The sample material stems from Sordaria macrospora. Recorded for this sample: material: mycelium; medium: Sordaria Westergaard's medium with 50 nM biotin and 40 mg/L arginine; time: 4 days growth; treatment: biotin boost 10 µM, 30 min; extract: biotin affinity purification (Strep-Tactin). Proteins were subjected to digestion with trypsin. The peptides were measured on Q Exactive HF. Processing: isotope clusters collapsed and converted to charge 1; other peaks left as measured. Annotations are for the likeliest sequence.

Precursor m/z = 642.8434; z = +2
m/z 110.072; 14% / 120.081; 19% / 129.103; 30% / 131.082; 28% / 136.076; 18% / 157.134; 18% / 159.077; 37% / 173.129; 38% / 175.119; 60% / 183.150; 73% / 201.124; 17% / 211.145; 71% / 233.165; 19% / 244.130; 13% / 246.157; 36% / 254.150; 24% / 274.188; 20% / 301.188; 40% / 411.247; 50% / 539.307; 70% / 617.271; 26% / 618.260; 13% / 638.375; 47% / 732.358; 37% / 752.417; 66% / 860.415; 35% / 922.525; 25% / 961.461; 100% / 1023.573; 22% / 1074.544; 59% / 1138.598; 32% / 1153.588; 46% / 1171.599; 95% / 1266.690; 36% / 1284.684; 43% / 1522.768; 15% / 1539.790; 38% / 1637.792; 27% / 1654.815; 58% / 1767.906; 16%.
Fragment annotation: 175.119 -> y1 +R | 246.157 -> y2 +A | 732.358 -> y6 | 860.415 -> y7 +Q | 961.461 -> y8 +T | 1074.544 -> y9 +L | 1171.599 -> y10 +P | 211.145 -> b2 +LP | 1153.588 -> y10-H2O | 183.150 -> a2 | 1284.684 -> p
Candidates, best first:
#1 LPLTQDEIEAR - 99%
Modified residues: none
Calculated mass: 1283.6721 Da
Precursor mass error: +0.1 ppm
Matched intensity: 43%
Bonds covered: 7 of 10
Measured neutral mass: 1283.672 Da
Order not fixed by the main ion series: D6-E9